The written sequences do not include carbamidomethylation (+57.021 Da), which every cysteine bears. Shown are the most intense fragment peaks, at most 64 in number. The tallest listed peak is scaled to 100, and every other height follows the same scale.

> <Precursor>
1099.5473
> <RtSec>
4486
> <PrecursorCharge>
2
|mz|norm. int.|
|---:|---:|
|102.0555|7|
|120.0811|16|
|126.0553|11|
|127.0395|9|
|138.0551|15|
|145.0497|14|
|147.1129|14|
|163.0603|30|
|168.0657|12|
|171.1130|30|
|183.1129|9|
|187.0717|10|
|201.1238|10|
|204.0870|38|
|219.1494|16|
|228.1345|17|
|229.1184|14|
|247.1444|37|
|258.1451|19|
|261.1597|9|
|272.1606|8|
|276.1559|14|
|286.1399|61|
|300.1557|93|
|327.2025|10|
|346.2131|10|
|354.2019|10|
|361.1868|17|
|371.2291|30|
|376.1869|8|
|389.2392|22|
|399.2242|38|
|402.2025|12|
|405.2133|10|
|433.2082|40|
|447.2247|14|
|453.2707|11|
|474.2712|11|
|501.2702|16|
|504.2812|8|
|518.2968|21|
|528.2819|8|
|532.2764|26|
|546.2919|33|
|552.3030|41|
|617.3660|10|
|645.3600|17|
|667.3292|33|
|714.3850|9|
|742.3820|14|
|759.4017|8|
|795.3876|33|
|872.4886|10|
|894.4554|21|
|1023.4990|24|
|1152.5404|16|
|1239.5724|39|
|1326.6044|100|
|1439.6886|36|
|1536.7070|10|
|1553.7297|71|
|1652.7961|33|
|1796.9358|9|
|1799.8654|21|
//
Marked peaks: {"147.11": "y1", "276.16": "y2", "389.24": "y3", "552.30": "y4", "667.33": "y5", "795.39": "y6", "894.46": "y7", "1023.50": "y8", "1152.54": "y9", "1239.57": "y10", "1326.60": "y11", "1439.69": "y12", "1553.73": "y13", "1652.80": "y14", "1799.87": "y15", "171.11": "b2", "300.16": "b3", "399.22": "b4", "546.29": "b5", "645.36": "b6", "759.40": "b7", "872.49": "b8", "258.15": "y2-H2O", "371.23": "y3-H2O", "1536.71": "y13-NH3", "528.28": "b5-H2O", "742.38": "b7-NH3", "272.16": "a3", "518.30": "a5", "617.37": "a6", "183.11": "int LS-H2O", "187.07": "int GE", "201.12": "int LS", "219.15": "int VF-CO", "228.13": "int NL", "229.12": "int EV", "247.14": "int VF", "286.14": "int GEV", "327.20": "int VNL", "346.21": "int VFV", "361.19": "int FVN", "376.19": "int EVF", "433.21": "int GEVF", "474.27": "int FVNL", "102.06": "immonium E", "120.08": "immonium F"}
Call: IGEVFVNLSSEEVQDYLEK, very high
Mods: none
Calculated monoisotopic mass: 2197.0790 Da
Backbone bonds with an ion: 17 of 18
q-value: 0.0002
From protein: Prefoldin subunit 4 (LOC116289856, A0A6P8HBZ4)
Location: 73-91
Observed mass: 2197.080 Da
Residues whose order the peaks leave open: I1-G2

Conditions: This sample is of Actinia fragacea origin. The sample: extract: SDT buffer protein extract, trypsin digest. Digestion of the proteins employed trypsin. Acquisition: HCD on Q Exactive HF.